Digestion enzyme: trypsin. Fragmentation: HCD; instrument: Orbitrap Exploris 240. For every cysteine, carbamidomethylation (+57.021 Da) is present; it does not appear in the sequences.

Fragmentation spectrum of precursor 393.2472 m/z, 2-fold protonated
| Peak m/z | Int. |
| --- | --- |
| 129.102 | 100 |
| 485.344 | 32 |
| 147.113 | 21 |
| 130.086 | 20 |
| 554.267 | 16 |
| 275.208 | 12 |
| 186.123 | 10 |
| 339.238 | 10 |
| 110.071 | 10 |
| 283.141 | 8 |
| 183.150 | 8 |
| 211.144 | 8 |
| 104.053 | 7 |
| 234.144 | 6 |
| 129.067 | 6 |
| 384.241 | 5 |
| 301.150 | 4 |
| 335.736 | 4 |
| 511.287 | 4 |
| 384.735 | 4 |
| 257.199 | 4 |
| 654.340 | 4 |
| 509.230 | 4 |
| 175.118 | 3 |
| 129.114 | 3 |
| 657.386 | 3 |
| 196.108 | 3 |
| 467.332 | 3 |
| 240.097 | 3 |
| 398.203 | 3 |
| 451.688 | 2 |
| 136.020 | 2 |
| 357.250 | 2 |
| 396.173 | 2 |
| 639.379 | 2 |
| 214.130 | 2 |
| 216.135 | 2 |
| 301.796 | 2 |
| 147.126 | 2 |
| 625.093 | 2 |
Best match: QATPLKK
How sure: high
Other contenders: -
PTMs: none
Monoisotopic mass: 784.4807 Da
Matched intensity: 66%
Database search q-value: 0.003
Precursor neutral mass: 784.480 Da
Stretches of unproven order: Q1-T3
Interpreted peaks:
ion	m/z
y1-H2O	129.102
y4	485.344
y1	147.113
y1-NH3	130.086
y2	275.208
int(PLK)	339.238
b3-H2O	283.141
precursor-H2O²⁺	384.241
b3	301.150
b5	511.287
precursor-NH3²⁺	384.735
y2-H2O	257.199
y4-H2O	467.332
b4	398.203
b6	639.379